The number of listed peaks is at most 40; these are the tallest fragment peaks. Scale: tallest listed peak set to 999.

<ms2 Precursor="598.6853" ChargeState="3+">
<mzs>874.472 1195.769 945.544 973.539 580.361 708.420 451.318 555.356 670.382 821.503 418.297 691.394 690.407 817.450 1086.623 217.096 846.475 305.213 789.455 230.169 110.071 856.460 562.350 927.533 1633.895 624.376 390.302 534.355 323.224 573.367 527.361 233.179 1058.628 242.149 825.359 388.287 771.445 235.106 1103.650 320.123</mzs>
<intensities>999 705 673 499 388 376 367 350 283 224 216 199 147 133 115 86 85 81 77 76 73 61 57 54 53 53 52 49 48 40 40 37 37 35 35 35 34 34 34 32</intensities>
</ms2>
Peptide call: [TMTpro]-IHN[Deamidated]FGVIQEK[TMTpro]
Match confidence: 99%
Chemical formula: C70[13C]14H134N16[15N]4O22; Calculated monoisotopic mass: 1793.0333 Da; Precursor mass error: +0.4 ppm; Bonds covered: 9 of 9; Protein match: Very long-chain specific acyl-CoA dehydrogenase, mitochondrial (Acadvl, P50544); Protein's organism: Mus musculus
Labelled peaks: 451.318 [y1], 580.361 [y2], 708.420 [y3], 821.503 [y4], 418.297 [b1], 555.356 [b2], 670.382 [b3], 817.450 [b4], 874.472 [b5], 973.539 [b6], 1086.623 [b7], 562.350 [y2-18], 690.407 [y3-18], 691.394 [y3-17], 856.460 [b5-18], 390.302 [a1], 527.361 [a2], 789.455 [a4], 846.475 [a5], 945.544 [a6], 1058.628 [a7], 242.149 [internal IQ], 320.123 [internal N[Deamidated]FG], 110.071 [imm(H)], 305.213 [cleaved tag]

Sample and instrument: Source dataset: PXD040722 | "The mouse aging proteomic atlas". The sample is from Mus musculus. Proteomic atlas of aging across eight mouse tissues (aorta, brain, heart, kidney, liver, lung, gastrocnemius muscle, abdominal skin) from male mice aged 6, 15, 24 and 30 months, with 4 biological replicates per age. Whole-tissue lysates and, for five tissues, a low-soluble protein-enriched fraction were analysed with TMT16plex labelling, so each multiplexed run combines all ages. The sample: strain: C57BL/6J; genotype: wild type; mixed in run: ages 6, 15, 24 and 30 months. Digestion: trypsin. Mass spectrometer used: Orbitrap Fusion Lumos.